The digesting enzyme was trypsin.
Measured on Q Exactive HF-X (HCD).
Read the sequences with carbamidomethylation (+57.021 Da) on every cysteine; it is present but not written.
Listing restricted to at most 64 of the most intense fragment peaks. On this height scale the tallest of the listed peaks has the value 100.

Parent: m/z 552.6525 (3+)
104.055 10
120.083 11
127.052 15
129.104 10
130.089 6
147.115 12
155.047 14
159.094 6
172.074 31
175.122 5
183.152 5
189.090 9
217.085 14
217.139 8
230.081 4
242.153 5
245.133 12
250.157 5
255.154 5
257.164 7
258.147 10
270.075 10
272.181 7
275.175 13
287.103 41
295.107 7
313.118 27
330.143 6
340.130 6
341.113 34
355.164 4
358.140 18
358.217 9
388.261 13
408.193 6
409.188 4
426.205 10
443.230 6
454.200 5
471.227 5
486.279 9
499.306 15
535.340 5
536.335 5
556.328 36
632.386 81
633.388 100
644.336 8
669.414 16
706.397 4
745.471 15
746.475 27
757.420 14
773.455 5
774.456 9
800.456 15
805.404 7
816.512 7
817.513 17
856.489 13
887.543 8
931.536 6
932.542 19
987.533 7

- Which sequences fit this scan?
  {"KIDTADIVMLGPQVR": "99%"}

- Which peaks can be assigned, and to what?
  imm. M 104.055, y1 175.122, y4++ 250.157, y2-NH3 257.164, y4 499.306, y5 556.328, b6 644.336, y6 669.414, b7 757.420, y7 800.456, b8 856.489, b9 987.533

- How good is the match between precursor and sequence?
  Computed m/z 552.6432, giving +16.9 ppm error.

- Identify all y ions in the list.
  y1, y4, y5, y6 and y7.

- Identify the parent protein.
  PTS sugar transporter subunit IIB (licB, A0A1D2L351, Brochothrix thermosphacta), residues 45 to 59.